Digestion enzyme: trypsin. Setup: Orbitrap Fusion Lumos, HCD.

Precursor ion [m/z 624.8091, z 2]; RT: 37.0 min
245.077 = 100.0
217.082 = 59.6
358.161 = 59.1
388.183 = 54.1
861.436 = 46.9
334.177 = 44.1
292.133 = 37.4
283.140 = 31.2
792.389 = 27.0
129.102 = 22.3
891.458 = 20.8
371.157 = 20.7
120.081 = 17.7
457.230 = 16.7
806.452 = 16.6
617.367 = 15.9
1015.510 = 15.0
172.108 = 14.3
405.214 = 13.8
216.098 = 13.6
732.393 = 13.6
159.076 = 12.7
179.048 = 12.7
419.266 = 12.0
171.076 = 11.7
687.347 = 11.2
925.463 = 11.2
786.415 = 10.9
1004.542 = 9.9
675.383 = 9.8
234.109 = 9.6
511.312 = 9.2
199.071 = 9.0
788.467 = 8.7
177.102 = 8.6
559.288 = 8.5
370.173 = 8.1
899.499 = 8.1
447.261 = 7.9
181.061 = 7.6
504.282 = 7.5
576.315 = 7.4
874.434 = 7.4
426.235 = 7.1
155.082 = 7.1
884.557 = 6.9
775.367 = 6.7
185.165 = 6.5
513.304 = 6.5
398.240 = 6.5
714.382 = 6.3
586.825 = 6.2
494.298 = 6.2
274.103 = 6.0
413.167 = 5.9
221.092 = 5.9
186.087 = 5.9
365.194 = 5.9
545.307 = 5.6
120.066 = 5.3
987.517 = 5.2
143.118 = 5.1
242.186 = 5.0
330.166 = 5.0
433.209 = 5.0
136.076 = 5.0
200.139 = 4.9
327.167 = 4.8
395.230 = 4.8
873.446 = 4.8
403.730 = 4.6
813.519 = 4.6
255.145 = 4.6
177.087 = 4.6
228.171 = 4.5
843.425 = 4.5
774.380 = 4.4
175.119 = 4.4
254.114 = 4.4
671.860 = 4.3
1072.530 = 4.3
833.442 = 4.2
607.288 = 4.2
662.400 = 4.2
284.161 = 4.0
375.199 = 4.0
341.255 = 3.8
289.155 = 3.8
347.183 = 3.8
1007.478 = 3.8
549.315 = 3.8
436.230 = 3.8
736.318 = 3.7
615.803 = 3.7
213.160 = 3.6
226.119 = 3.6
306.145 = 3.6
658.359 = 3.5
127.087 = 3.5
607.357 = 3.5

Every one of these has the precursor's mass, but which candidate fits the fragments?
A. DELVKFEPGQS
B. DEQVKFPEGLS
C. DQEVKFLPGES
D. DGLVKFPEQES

Candidate A. Compare the matched b and y ions: 11 for A, 2 for B, 0 for C and 2 for D.

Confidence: high
Matched peaks:
* 234.109 = y2
* 388.183 = y4
* 792.389 = y7
* 891.458 = y8
* 1004.542 = y9
* 245.077 = b2
* 358.161 = b3
* 457.230 = b4
* 732.393 = b6
* 861.436 = b7
* 1015.510 = b9
* 216.098 = y2-H2O
* 274.103 = y3-NH3
* 370.173 = y4-H2O
* 371.157 = y4-NH3
* 774.380 = y7-H2O
* 775.367 = y7-NH3
* 873.446 = y8-H2O
* 874.434 = y8-NH3
* 987.517 = y9-NH3
* 284.161 = b5-H2O^2
* 714.382 = b6-H2O
* 843.425 = b7-H2O
* 217.082 = a2
* 330.166 = a3
* 833.442 = a7
* 615.803 = precursor-H2O^2
* 127.087 = int PG-CO
* 155.082 = int PG
* 185.165 = int LV-CO
* 186.087 = int GQ
* 213.160 = int LV
* 228.171 = int VK
* 283.140 = int PGQ
* 341.255 = int LVK
* 405.214 = int KFE
* 504.282 = int VKFE
* 120.081 = Imm-F